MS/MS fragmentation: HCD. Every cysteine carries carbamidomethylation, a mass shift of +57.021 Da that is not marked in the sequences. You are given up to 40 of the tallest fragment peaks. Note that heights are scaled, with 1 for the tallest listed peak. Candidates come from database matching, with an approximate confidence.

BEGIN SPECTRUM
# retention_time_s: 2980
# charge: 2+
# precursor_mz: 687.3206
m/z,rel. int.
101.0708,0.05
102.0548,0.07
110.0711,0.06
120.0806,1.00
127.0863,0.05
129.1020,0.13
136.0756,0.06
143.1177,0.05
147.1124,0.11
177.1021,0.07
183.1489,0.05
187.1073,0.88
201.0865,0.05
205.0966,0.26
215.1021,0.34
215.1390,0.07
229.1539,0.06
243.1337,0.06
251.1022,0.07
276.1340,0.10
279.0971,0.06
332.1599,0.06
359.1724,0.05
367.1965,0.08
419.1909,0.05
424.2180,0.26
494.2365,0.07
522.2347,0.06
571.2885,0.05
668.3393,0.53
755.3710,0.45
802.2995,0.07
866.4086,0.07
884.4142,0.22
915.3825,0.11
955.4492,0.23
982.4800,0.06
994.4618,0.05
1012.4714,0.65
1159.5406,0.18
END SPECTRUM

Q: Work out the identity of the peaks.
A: y1 +K (147.1124), y3 +GY (367.1965), y4 +G (424.2180), y5 +F (571.2885), y6 +P (668.3393), y7 +S (755.3710), y8 +Q(deam) (884.4142), y9 +A (955.4492), y10 +G (1012.4714), y11 +F (1159.5406), b2 +DV (215.1021), b4 +FG (419.1909), y1-H2O (129.1020), y8-H2O (866.4086), y10-H2O (994.4618), a2 (187.1073), int(FG-CO) (177.1021), int(AQ(deam)) (201.0865), int(FG) (205.0966), int(FGA) (276.1340), int(SPF) (332.1599), int(PFGG) (359.1724), int(PFGGY) (522.2347), immonium F (120.0806), immonium Y (136.0756)

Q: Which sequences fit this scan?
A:
1. DVFGAQ(deam)SPFGGYK | 99%

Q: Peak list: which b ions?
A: b2 and b4.

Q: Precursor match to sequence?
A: The m/z should be 687.3222 in theory, so the error is -2.4 ppm.

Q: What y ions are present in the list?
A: y1, y3, y4, y5, y6, y7, y8, y9, y10 and y11.

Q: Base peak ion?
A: m/z 120.0806 represents immonium F, namely the immonium ion of phenylalanine.